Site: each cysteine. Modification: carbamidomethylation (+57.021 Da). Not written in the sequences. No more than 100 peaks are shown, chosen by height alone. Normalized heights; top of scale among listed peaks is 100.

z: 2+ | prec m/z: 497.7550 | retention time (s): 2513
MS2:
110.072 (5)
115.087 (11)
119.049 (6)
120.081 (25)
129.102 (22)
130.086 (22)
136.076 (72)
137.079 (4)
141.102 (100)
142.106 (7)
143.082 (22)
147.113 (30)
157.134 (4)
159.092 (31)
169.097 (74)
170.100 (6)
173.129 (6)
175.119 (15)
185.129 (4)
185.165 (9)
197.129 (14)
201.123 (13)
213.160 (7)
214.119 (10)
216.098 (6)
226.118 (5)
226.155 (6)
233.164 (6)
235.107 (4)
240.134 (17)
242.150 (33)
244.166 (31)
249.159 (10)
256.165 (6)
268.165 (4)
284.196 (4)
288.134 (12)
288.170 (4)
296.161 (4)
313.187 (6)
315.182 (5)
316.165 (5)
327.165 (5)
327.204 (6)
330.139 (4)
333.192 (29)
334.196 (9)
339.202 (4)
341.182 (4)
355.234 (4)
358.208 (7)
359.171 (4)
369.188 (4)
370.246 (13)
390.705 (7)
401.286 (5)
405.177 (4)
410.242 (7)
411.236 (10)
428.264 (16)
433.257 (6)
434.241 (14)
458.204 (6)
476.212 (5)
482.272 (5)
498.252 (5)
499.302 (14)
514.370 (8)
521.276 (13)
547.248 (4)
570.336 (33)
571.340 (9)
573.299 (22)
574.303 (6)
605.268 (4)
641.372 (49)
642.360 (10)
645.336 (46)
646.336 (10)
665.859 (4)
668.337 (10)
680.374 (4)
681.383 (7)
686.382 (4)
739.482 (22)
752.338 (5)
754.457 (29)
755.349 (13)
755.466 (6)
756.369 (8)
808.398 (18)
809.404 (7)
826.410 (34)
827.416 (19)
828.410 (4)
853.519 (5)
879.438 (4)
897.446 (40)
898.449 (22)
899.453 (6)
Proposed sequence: PAASFSTWK - 99%
Modifications: none
Molecular formula: C47H67N11O13
Calculated mass: 993.4920 Da
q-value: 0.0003
Species: Chlamydomonas reinhardtii
Order not shown by the fragments: none
Fragment assignments: 120.08 is immonium F, 129.10 is y1-H2O, 130.09 is y1-NH3, 141.10 is a2, 142.11 is a2 M+1, 147.11 is y1, 159.09 is immonium W, 169.10 is b2, 170.10 is b2 M+1, 240.13 is b3, 315.18 is y2-H2O, 316.17 is y2-NH3, 327.17 is b4, 333.19 is y2, 334.20 is y2 M+1, 369.19 is y6-H2O^2, 434.24 is y3, 521.28 is y4, 668.34 is y5, 808.40 is y7-H2O, 809.40 is y7-H2O M+1, 826.41 is y7, 827.42 is y7 M+1, 879.44 is y8-H2O, 897.45 is y8, 898.45 is y8 M+1, 899.45 is y8 M+2

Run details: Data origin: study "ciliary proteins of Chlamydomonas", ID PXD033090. The sample is from Chlamydomonas reinhardtii. Sample details: strain: 21gr (CC-1690, mt+); genotype: wild type; material: cilia. The digesting enzyme was trypsin. MS2 spectra: HCD, acquired on Q Exactive HF.